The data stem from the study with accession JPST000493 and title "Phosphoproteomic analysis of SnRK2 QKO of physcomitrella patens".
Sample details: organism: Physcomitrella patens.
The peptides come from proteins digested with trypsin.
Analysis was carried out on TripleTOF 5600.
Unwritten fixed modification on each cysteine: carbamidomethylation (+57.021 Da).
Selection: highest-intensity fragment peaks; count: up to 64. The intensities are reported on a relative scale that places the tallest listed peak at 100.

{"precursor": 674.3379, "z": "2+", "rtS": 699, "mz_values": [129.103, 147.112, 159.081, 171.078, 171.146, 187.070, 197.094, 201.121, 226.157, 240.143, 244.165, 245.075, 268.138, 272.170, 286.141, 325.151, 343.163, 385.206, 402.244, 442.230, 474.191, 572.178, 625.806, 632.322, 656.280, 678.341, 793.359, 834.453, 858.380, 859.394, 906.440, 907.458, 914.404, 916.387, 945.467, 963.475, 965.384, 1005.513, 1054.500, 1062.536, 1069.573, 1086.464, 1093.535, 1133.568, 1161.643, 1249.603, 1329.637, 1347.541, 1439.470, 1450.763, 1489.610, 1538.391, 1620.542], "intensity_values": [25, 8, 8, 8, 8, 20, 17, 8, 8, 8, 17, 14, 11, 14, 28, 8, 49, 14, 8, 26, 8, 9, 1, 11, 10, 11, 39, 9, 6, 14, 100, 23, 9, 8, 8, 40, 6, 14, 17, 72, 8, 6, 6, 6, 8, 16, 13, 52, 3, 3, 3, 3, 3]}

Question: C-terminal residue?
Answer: The residue is lysine (K).

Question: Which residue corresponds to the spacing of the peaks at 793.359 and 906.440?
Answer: Spacing 113.081 -> leucine or isoleucine (L/I), residue mass 113.084.

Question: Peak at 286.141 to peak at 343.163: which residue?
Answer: For a gap of 57.022, the match is glycine (G), with residue mass 57.021.

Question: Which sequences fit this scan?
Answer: {"[+42.0106]-ATAGVLDEETTAK": "very strong"}

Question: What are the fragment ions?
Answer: 906.440 -> y8, 1062.536 -> y10, 343.163 -> b4, 793.359 -> y7, 286.141 -> b3, 442.230 -> b5, 129.103 -> y1-H2O, 197.094 -> b2-H2O, 245.075 -> int DE, 1005.513 -> y9, 678.341 -> y6, 147.112 -> y1, 201.121 -> y2-NH3, 325.151 -> b4-H2O, 1133.568 -> y11

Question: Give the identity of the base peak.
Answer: The ion y8 gives the peak at m/z 906.440; it corresponds to the last 8 residues (LDEETTAK), charge 1+.

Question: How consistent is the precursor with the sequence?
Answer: The calculated m/z is 674.3355, so the error is +3.5 ppm.

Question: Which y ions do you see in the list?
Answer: y1, y6, y7, y8, y9, y10 and y11.